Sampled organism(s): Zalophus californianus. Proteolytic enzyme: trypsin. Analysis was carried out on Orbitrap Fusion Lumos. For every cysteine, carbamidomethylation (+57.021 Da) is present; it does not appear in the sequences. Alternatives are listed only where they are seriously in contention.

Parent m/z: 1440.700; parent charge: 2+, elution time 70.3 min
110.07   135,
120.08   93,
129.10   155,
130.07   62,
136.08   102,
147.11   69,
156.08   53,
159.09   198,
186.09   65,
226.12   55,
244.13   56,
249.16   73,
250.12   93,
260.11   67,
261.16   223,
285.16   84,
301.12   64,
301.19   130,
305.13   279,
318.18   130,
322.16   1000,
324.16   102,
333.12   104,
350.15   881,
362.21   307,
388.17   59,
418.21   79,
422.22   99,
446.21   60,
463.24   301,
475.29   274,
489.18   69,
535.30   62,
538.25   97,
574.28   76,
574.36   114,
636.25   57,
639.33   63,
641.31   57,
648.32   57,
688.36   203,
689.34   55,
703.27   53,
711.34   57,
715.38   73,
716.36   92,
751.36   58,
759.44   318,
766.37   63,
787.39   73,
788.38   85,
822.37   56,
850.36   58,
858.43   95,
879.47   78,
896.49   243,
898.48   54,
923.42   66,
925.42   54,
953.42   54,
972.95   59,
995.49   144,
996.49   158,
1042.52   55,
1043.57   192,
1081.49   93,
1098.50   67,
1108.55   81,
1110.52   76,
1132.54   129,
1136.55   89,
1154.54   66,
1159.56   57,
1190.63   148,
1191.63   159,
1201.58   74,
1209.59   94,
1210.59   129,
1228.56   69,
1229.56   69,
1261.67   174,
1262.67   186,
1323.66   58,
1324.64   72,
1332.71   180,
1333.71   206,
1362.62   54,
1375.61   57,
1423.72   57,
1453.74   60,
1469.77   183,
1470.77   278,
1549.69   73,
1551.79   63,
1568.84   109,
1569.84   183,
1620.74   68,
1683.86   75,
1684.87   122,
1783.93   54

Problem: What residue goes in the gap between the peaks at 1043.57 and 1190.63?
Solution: The distance between the peaks is 147.06, which fits the residue mass of phenylalanine (F), 147.07.

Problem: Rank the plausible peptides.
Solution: WYLFGMGNEVDVHAAFFHGQVLTNK, very high, 99%

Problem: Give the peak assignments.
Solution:
147.11: y1+
261.16: y2+
362.21: y3+
475.29: y4+
574.36: y5+
759.44: y7+
896.49: y8+
1043.57: y9+
1190.63: y10+
1261.67: y11+
1332.71: y12+
1469.77: y13+
1568.84: y14+
1683.86: y15+
1209.59: y22++
350.15: b2+
463.24: b3+
129.10: y1-H2O+
244.13: y2-NH3+
879.47: y8-NH3+
1081.49: b19-NH3++
322.16: a2+
186.09: internal-GQ
285.16: internal-GQV
301.12: internal-GNE
318.18: internal-LFG
422.22: internal-HGQV
110.07: imm H
120.08: imm F
136.08: imm Y
159.09: imm W
1191.63: y10+ iso1
1262.67: y11+ iso1
1333.71: y12+ iso1
1470.77: y13+ iso1
1569.84: y14+ iso1
1684.87: y15+ iso1